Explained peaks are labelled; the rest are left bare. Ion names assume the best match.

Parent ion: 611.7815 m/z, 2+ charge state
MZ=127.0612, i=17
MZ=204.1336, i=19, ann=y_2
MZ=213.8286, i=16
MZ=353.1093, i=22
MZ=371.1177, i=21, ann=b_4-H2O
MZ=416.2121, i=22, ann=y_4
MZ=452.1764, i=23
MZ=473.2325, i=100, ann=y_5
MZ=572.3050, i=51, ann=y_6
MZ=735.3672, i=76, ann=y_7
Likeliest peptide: EGDSVYVGPDGK, probability 90%
Formula: C52H79N13O21
Bond coverage: 5 of 11
Measured neutral mass: 1221.548 Da
Order taken from the database: E1-V5, P9-D10, G11-K12

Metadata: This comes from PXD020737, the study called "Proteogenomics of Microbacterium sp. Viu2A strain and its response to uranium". The sample originates from Microbacterium sp. Proteins separated briefly by SDS-PAGE, excised as polyacrylamide bands, trypsin-digested; peptides analysed by nanoLC-MS/MS on a Q Exactive HF with a 180-min gradient. Recorded for this sample: strain: Viu2A. Proteolytic enzyme: trypsin. MS instrument: Q Exactive HF.